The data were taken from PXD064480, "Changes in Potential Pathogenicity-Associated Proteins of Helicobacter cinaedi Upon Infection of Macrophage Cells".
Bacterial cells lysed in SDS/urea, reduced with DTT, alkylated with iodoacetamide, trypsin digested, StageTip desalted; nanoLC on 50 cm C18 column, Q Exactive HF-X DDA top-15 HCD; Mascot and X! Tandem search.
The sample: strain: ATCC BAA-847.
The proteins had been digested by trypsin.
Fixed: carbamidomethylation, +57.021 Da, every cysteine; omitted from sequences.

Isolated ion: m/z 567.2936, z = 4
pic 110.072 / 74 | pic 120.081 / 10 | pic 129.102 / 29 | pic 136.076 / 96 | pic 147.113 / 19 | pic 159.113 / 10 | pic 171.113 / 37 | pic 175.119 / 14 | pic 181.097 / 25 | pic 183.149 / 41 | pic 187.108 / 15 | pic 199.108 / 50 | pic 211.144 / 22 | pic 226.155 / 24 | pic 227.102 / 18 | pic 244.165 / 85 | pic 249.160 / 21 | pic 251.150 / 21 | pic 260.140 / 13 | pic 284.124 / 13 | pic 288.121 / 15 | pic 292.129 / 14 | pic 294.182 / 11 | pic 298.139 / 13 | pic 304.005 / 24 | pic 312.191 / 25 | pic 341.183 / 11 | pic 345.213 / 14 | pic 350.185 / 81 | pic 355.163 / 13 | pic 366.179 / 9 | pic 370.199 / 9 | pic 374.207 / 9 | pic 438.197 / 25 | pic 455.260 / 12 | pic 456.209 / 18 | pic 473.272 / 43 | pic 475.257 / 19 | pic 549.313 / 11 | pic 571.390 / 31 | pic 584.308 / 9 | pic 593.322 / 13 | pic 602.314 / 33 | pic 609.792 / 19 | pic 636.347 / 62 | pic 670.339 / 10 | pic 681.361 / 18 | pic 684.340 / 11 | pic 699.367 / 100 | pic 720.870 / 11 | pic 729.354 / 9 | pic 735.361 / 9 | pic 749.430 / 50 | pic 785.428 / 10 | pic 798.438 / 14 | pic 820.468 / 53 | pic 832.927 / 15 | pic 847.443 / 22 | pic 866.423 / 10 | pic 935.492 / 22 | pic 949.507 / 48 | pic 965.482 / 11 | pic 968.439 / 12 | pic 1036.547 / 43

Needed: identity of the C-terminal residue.
It is lysine (K).

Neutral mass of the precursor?
The neutral mass is 2265.145 Da, from (m/z − 1.00728) × 4.

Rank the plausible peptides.
* TPIYQSYDIHLHVPEGATPK (secure, 99%)

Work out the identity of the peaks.
y1 (147.11); y2 (244.17); y3 (345.21); y5 (473.27); y6 (602.31); y7 (699.37); y7++ (350.19); y8 (798.44); y9 (935.49); y11++ (593.32); b2 (199.11); b3 (312.19); b4 (475.26); b8 (968.44); b10++ (609.79); b14++ (832.93); y1-H2O (129.10); y2-H2O (226.16); y5-H2O (455.26); y6-H2O (584.31); y7-H2O (681.36); y7-H2O++ (341.18); b2-H2O (181.10); b3-H2O (294.18); a2 (171.11); internal PI-CO (183.15); internal PI (211.14); internal PE (227.10); internal IH (251.15); internal PEG (284.12); internal YQ (292.13); internal PEGA (355.16); internal DIH (366.18); internal PIY (374.21); internal PEGAT (456.21); Imm-H (110.07); Imm-Y (136.08)

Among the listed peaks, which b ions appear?
b2, b3, b4, b8, b10 and b14.

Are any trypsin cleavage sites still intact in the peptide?
No missed cleavages.